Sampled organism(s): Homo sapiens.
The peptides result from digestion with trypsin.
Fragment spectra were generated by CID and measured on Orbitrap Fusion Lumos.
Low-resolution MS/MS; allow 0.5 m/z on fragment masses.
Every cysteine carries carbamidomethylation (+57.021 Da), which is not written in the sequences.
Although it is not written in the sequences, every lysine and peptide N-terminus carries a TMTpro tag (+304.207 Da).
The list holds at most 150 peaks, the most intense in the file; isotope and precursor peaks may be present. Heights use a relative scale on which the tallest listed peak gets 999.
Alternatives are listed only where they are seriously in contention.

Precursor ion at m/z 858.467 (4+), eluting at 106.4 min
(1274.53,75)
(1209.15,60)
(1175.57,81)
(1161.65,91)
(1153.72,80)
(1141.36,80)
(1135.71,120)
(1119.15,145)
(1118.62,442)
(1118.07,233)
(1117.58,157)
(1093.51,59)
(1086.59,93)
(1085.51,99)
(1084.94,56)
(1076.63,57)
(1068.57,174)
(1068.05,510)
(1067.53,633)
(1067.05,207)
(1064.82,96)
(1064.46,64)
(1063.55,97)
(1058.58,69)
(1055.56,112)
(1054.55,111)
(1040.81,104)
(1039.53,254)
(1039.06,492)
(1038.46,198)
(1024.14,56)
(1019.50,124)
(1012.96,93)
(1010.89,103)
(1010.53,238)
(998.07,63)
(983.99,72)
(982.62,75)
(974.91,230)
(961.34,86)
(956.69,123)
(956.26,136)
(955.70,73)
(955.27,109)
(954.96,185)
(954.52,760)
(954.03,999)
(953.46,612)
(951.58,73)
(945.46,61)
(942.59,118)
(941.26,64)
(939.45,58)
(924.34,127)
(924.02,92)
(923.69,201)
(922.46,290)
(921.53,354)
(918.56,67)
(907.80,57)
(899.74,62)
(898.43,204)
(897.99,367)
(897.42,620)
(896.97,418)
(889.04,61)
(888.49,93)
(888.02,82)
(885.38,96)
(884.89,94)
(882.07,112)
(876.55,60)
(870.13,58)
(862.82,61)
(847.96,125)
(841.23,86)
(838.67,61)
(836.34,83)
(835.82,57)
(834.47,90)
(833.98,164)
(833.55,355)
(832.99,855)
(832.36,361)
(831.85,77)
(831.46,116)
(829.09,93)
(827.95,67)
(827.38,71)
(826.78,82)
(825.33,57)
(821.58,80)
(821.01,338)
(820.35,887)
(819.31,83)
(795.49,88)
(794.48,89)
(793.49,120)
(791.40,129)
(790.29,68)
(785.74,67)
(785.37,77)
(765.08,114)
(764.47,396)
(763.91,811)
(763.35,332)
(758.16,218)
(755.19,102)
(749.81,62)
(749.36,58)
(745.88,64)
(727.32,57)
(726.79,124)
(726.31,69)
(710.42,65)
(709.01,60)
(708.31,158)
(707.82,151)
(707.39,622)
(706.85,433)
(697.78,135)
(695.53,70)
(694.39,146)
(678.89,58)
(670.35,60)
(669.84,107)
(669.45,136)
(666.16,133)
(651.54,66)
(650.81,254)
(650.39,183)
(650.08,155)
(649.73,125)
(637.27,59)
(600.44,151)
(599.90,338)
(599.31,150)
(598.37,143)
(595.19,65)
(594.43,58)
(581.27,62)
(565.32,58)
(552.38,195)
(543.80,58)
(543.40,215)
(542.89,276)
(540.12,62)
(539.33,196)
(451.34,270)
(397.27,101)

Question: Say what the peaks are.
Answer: y15(2+) 832.36, y16(2+) 897.42, y17(2+) 953.46, y19(2+) 1039.06, y20(2+) 1067.05, y21(2+) 1117.58, b2 565.32, b3 694.39, b4 793.49, b5 921.53, b3 13C 695.53

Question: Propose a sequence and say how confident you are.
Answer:
  FLEVQYLTGGLIEPDTPGRVPLDEALQR, 99%

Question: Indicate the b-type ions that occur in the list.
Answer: b2, b3, b4 and b5.